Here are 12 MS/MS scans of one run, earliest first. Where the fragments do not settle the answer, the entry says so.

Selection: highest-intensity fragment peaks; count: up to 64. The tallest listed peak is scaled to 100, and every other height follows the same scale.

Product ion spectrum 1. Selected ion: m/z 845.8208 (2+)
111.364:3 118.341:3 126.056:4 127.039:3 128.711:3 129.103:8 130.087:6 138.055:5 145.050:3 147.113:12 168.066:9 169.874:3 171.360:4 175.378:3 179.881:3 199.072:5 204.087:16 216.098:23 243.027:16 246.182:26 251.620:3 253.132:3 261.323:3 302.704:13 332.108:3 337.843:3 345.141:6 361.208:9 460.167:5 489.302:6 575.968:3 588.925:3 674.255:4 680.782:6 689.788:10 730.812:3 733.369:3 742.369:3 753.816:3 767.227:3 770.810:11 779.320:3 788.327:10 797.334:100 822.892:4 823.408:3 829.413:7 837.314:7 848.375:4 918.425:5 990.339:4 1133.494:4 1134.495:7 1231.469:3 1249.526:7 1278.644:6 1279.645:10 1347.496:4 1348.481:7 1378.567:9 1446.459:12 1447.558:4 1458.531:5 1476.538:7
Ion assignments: 129.103 = y1-H2O, 130.087 = y1-NH3, 147.113 = y1, 199.072 = b2-NH3, 216.098 = b2, 246.182 = y2, 332.108 = int(EDS), 345.141 = b3, 361.208 = y3, 460.167 = b4, 489.302 = y4, 733.369 = y6, 837.314 = precursor-NH3^2, 1133.494 = y10-H3PO4, 1231.469 = y10, 1347.496 = b12-H3PO4
Best hit: SQEDSEDS[Phospho]EDKDVK
Certainty: 0.65
Other candidates: SQEDS[Phospho]EDSEDKDVK - 0.35
Precursor neutral mass: 1689.627 Da

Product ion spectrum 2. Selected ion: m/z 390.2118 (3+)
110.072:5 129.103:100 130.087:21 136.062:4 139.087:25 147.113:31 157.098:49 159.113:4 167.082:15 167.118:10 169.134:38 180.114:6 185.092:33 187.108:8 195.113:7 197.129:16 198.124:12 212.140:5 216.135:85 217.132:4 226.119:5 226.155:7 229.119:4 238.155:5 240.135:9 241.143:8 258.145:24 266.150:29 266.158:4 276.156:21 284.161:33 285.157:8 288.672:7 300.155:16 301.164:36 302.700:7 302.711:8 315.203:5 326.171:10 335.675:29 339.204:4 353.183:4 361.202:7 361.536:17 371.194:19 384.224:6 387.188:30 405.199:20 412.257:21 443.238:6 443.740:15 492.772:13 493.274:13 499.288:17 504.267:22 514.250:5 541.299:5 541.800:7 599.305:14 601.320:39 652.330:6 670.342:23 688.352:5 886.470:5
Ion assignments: 129.103 = y1-H2O, 130.087 = y1-NH3, 147.113 = y1, 157.098 = a2, 159.113 = int(VS-CO), 167.082 = b2-H2O, 169.134 = int(PV-CO), 180.114 = int(KS[Dehydrated]-H2O), 185.092 = b2, 187.108 = int(VS), 197.129 = int(PV), 198.124 = int(KS[Dehydrated]), 216.135 = int(SK), 229.119 = int(VE), 241.143 = b5-H2O^2, 258.145 = y2-H2O, 266.150 = b3-H2O, 276.156 = y2, 284.161 = b3, 285.157 = int(SKS[Dehydrated]), 301.164 = y5^2, 315.203 = int(VSK), 326.171 = int(PVE), 335.675 = y6^2, 353.183 = b4-H2O, 361.202 = y10^3, 371.194 = b4, 384.224 = int(VSKS[Dehydrated]), 387.188 = y3-H2O, 405.199 = y3, 412.257 = int(PVSK), 443.238 = y8^2, 492.772 = y9^2, 493.274 = y9^2 isotope, 499.288 = b5, 504.267 = y4, 541.299 = y10^2, 541.800 = y10^2 isotope, 601.320 = y5, 652.330 = y6-H2O, 670.342 = y6
Best hit: SPVSKS[Dehydrated]PVEEK
Certainty: 0.85
Other candidates: none found
Formula: C51H85N13O18
Theoretical neutral mass: 1167.6136 Da
Precursor neutral mass: 1167.614 Da
Order not fixed by the main ion series: none

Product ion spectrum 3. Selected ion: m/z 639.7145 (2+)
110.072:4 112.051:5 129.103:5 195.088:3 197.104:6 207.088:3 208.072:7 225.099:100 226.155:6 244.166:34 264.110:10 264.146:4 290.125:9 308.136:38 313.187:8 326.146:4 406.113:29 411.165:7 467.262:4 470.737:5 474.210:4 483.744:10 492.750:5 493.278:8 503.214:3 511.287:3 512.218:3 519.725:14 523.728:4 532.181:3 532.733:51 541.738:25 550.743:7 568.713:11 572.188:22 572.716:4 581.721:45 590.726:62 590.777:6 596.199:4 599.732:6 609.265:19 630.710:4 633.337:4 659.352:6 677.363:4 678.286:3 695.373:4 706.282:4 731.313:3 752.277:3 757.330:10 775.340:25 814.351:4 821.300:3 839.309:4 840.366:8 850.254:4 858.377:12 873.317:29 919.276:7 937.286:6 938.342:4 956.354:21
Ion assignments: 110.072 = immonium H, 129.103 = y1-H2O, 197.104 = a2, 207.088 = b2-H2O, 225.099 = b2, 226.155 = y2-H2O, 244.166 = y2, 308.136 = b3-H3PO4, 313.187 = y3-H3PO4, 406.113 = b3, 411.165 = y3, 511.287 = y5-H3PO4, 572.188 = b5-H3PO4, 590.726 = precursor-H3PO4^2, 596.199 = y9^2, 609.265 = y5, 630.710 = precursor-H2O^2, 678.286 = y6-H3PO4, 775.340 = y7-H3PO4, 850.254 = b7-H2O, 873.317 = y7, 937.286 = b8-H3PO4, 956.354 = y8-H3PO4
Best hit: SHT[Phospho]PS[Phospho]PTS[Phospho]PK
Certainty: 0.98
Other candidates: none found
Formula: C44H74N13O25P3
Theoretical neutral mass: 1277.4132 Da
Precursor neutral mass: 1277.414 Da
Order not fixed by the main ion series: P4-S5, P6-T7, P9-K10

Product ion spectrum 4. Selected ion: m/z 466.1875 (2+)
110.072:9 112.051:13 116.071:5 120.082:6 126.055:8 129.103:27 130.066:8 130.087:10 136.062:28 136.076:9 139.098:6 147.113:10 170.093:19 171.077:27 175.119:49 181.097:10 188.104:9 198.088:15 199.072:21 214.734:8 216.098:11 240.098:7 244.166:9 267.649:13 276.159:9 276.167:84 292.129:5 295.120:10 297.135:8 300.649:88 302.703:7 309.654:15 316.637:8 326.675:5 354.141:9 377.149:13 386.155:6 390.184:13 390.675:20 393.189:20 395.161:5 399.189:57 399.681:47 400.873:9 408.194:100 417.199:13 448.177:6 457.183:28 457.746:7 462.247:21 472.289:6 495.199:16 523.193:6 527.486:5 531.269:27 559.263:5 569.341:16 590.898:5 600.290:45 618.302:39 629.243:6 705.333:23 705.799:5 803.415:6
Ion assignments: 175.119 = y1, 188.104 = a2, 198.088 = b2-H2O, 199.072 = b2-NH3, 216.098 = b2, 276.167 = y2, 309.654 = y5-H3PO4^2, 417.199 = precursor-H3PO4^2, 457.183 = precursor-H2O^2, 462.247 = y3, 531.269 = y4-H3PO4, 618.302 = y5-H3PO4, 629.243 = y4, 705.333 = y6-H3PO4
Best hit: QSSS[Phospho]WTR
Certainty: 0.99
Other candidates: none found
Formula: C35H55N12O16P
Theoretical neutral mass: 930.3597 Da
Precursor neutral mass: 930.360 Da
Order not fixed by the main ion series: Q1-S2

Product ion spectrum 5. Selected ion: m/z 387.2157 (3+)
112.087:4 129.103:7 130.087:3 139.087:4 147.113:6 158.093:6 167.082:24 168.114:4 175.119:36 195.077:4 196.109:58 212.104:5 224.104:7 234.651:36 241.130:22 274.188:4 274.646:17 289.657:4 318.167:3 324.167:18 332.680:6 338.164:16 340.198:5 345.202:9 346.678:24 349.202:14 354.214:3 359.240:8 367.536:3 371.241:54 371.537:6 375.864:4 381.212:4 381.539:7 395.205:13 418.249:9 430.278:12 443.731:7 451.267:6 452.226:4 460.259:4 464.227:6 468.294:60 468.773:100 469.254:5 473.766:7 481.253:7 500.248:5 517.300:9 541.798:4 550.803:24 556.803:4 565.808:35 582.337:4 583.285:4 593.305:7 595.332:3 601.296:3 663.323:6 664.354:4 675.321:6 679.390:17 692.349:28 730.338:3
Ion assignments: 112.087 = immonium R-NH3, 139.087 = int(S[Dehydrated]P-CO), 158.093 = y1-NH3, 167.082 = int(S[Dehydrated]P), 175.119 = y1, 196.109 = a3, 212.104 = int(PN), 224.104 = b3, 234.651 = y4^2, 241.130 = b5^2, 274.188 = y2, 289.657 = b6^2, 338.164 = b7-NH3^2, 340.198 = y6^2, 345.202 = y9^3, 346.678 = b7^2, 354.214 = y3-NH3, 371.241 = y3, 381.212 = precursor-H2O^3, 381.539 = precursor-NH3^3, 395.205 = b8^2, 418.249 = y7^2, 443.731 = b9^2, 451.267 = y4-NH3, 460.259 = y8-NH3^2, 464.227 = b5-NH3, 468.294 = y4, 468.773 = y8^2, 469.254 = int(TRPN), 481.253 = b5, 517.300 = y9^2, 582.337 = y5, 664.354 = a7, 675.321 = b7-NH3, 679.390 = y6, 692.349 = b7
Best hit: GS[Dehydrated]PTRPNPPVR
Certainty: 0.90
Other candidates: none found
Formula: C50H82N18O14
Theoretical neutral mass: 1158.6258 Da
Precursor neutral mass: 1158.625 Da
Order not fixed by the main ion series: G1-S2

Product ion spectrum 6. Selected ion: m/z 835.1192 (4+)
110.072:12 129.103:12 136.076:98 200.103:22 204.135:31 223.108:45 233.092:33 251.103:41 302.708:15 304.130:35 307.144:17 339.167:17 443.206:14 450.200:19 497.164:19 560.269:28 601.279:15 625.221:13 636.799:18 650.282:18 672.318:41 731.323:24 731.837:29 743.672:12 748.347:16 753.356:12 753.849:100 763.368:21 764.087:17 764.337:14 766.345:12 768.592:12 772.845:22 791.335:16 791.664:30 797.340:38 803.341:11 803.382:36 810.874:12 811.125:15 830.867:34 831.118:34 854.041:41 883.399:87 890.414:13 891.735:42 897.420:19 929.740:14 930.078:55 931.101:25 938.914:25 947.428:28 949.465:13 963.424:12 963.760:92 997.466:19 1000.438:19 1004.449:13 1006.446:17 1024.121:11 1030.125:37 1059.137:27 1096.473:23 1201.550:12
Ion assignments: 110.072 = immonium H, 129.103 = y1-H2O, 136.076 = immonium Y, 204.135 = y2, 223.108 = a2, 233.092 = b2-H2O, 251.103 = b2, 304.130 = b3-H2O, 443.206 = y9^2, 450.200 = b4, 560.269 = y6, 731.323 = y8-NH3, 748.347 = y8, 830.867 = precursor-NH3^4, 831.118 = precursor-NH3^4 isotope, 890.414 = b16-NH3^2, 929.740 = y26^3, 963.424 = y27^3
Best hit: YSAQTDITDDSLDRKSPASS[Phospho]FSHSTPSGN[Deamidated]GK
Certainty: 0.60
Other candidates: none found
Precursor neutral mass: 3336.448 Da

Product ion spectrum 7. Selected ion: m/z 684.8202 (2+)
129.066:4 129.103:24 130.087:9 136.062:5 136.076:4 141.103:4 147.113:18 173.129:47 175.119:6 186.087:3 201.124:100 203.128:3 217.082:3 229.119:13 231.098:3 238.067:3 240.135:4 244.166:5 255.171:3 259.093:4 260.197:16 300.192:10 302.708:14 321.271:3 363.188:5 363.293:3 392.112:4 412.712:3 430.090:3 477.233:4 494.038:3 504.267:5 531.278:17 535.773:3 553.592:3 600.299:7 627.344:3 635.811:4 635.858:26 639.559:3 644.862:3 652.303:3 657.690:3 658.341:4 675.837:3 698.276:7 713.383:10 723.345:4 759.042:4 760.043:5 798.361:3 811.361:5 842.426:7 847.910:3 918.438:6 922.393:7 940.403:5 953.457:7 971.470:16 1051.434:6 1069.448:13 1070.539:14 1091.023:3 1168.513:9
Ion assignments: 129.103 = y1-H2O, 130.087 = y1-NH3, 147.113 = y1, 173.129 = a2, 201.124 = b2, 217.082 = int(SE), 229.119 = int(VE), 231.098 = int(EE-CO), 259.093 = int(EE), 300.192 = b3, 363.188 = y3, 531.278 = y5, 535.773 = y10-H3PO4^2, 600.299 = y6-H3PO4, 698.276 = y6, 713.383 = y7-H3PO4, 811.361 = y7, 842.426 = y8-H3PO4, 922.393 = y8-H2O, 940.403 = y8, 971.470 = y9-H3PO4, 1051.434 = y9-H2O, 1069.448 = y9, 1070.539 = y10-H3PO4, 1168.513 = y10
Best hit: SLVEELS[Phospho]PASEK
Certainty: 0.99
Other candidates: none found
Formula: C55H94N13O25P
Theoretical neutral mass: 1367.6221 Da
Precursor neutral mass: 1367.626 Da
Specificity: one end was not made by the enzyme
Order not fixed by the main ion series: S1-L2, P8-A9, S10-E11

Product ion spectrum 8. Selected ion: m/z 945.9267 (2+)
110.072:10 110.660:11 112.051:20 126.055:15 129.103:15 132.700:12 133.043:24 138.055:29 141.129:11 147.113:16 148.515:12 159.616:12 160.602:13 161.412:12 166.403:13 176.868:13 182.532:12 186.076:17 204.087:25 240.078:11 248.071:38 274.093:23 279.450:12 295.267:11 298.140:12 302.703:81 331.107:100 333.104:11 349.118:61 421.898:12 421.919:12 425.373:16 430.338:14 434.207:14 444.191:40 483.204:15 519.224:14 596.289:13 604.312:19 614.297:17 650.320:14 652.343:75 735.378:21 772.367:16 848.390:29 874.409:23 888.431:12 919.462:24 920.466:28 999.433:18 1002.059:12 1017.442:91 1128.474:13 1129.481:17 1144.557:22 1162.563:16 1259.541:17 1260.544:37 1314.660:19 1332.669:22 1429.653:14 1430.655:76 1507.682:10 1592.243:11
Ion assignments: 110.072 = immonium H, 133.043 = a1, 248.071 = b2, 331.107 = b3-H2O, 349.118 = b3, 444.191 = b4-H2O, 519.224 = b5, 614.297 = b6-H2O, 652.343 = y7, 735.378 = y8-H3PO4, 874.409 = b8, 919.462 = y10-H3PO4, 920.466 = y10-H3PO4 isotope, 999.433 = y10-H2O, 1017.442 = y10, 1128.474 = y11-NH3, 1129.481 = y11-NH3 isotope, 1259.541 = y12, 1429.653 = y14
Best hit: C[Carbamidomethyl]STIGLNQPST[Phospho]PTHAAGV
Certainty: 0.85
Other candidates: none found
Formula: C75H124N23O30PS
Theoretical neutral mass: 1889.8343 Da
Precursor neutral mass: 1889.839 Da
Specificity: one end was not made by the enzyme
Order not fixed by the main ion series: C1-S2, N7-Q8, P9-T11, P12-V18

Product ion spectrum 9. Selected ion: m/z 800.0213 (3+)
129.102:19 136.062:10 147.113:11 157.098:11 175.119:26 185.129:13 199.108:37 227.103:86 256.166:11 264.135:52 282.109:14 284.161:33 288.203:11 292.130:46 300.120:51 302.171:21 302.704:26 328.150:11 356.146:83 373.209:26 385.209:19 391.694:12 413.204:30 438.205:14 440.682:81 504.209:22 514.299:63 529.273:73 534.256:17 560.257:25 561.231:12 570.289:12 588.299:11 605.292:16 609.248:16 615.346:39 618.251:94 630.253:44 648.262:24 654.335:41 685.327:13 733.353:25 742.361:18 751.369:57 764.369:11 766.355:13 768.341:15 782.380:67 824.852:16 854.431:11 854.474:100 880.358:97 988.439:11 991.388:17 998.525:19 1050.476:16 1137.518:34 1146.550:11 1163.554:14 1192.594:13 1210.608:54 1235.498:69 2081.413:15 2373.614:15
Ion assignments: 175.119 = y1, 185.129 = int(LA), 199.108 = int(PE-CO), 227.103 = int(PE), 282.109 = int(PSD-H2O), 284.161 = b3-H2O, 300.120 = int(PSD), 302.171 = b3, 356.146 = int(PEE), 373.209 = b4, 391.694 = y7-H3PO4^2, 413.204 = int(PSDL), 440.682 = y7^2, 529.273 = y4, 570.289 = b6-H2O, 588.299 = b6, 609.248 = y10-H2O^2, 618.251 = y10^2, 685.327 = y6-H3PO4, 733.353 = b7-H2O, 751.369 = b7, 782.380 = y7-H3PO4, 880.358 = y7, 991.388 = y8-H2O, 1050.476 = b10, 1137.518 = y10-H3PO4, 1163.554 = b11, 1235.498 = y10
Best hit: STLAQSYPSDLPEEPSS[Phospho]PQER
Certainty: 0.75
Other candidates: STLAQSYPSDLPEEPS[Phospho]SPQER - 0.25
Precursor neutral mass: 2397.042 Da

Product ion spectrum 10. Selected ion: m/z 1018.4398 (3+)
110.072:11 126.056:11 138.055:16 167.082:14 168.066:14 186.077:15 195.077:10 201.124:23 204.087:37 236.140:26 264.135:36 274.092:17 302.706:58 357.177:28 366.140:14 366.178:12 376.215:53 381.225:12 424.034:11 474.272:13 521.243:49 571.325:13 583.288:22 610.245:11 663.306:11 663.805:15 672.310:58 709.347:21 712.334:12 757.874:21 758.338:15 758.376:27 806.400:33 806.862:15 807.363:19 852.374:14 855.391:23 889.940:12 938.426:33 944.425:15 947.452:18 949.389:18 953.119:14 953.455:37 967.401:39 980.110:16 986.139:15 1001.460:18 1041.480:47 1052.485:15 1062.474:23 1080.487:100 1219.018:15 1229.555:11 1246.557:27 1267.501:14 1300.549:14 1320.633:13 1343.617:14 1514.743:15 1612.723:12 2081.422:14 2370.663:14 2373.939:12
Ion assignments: 110.072 = immonium H, 201.124 = a2, 366.178 = b3, 381.225 = y3, 521.243 = y9^2, 610.245 = b5, 672.310 = b12-H3PO4^2, 709.347 = y13-H3PO4^2, 757.874 = y14-H3PO4^2, 758.338 = y13^2, 758.376 = y14-H3PO4^2 isotope, 806.400 = y15-H3PO4^2, 806.862 = y14^2, 807.363 = y14^2 isotope, 852.374 = b7, 855.391 = y15^2, 938.426 = y17-H3PO4^2, 944.425 = y8, 949.389 = b8-H2O, 967.401 = b8, 1041.480 = y9, 1052.485 = y19-H3PO4^2, 1062.474 = b9-H2O, 1080.487 = b9, 1246.557 = b11-H3PO4, 1320.633 = y12-H3PO4, 1343.617 = b12-H3PO4, 1514.743 = y14-H3PO4, 1612.723 = y14
Best hit: EVHDELEDLPS[Phospho]PPPPLS[Phospho]PPPTTS[Phospho]PHK
Certainty: 0.70
Other candidates: EVHDELEDLPS[Phospho]PPPPLS[Phospho]PPPT[Phospho]TSPHK - 0.10; EVHDELEDLPS[Phospho]PPPPLS[Phospho]PPPTT[Phospho]SPHK - 0.10
Precursor neutral mass: 3052.298 Da

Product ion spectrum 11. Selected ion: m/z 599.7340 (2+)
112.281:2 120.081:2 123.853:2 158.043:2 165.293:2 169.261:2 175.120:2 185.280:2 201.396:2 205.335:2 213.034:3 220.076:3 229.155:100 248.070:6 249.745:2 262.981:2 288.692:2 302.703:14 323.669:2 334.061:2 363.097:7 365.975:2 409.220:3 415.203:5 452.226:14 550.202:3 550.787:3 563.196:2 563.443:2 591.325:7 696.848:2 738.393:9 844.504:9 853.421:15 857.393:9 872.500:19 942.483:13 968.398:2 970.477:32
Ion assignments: 120.081 = immonium F, 175.120 = y1, 220.076 = a2, 248.070 = b2, 363.097 = b3, 409.220 = y3, 591.325 = y5-H3PO4, 738.393 = y6-H3PO4, 853.421 = y7-H3PO4
Best hit: SC[Carbamidomethyl]DFLS[Phospho]SFR
Certainty: 0.95
Other candidates: none found
Formula: C48H72N13O19PS
Theoretical neutral mass: 1197.4526 Da
Precursor neutral mass: 1197.453 Da
Order not fixed by the main ion series: S1-C2, F4-S6, S7-F8

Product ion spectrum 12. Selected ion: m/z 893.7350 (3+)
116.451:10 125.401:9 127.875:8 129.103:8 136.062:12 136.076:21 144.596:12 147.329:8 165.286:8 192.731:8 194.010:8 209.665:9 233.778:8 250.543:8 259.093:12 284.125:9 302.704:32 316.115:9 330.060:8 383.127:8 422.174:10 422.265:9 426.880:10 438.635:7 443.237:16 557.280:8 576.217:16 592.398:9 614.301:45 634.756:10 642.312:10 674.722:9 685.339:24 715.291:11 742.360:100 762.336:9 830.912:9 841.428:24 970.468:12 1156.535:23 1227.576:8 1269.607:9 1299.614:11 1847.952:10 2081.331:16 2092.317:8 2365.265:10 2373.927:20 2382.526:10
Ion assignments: 259.093 = int(EE), 284.125 = b3-H2O, 316.115 = int(GEE), 443.237 = y5, 557.280 = y7, 614.301 = y8, 685.339 = y9, 715.291 = b8-H2O, 742.360 = y10, 841.428 = y11, 970.468 = y12, 1156.535 = y14, 1227.576 = y15
Best hit: DSVDSAGTS[Phospho]PTAVLAAGEEVGAGGGPGGGR
Certainty: 0.40
Other candidates: DSVDS[Phospho]AGTSPTAVLAAGEEVGAGGGPGGGR - 0.20; DS[Phospho]VDSAGTSPTAVLAAGEEVGAGGGPGGGR - 0.15; DSVDSAGT[Phospho]SPTAVLAAGEEVGAGGGPGGGR - 0.10
Precursor neutral mass: 2678.183 Da

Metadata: Sample species: Homo sapiens. The sample: material: brain tissue, hippocampal formation; clinical group: Alzheimer's disease (Braak stage III-IV); extract: Fe(III)-IMAC phosphopeptide enrichment. Enzyme: trypsin. Setup: Q Exactive HF, HCD.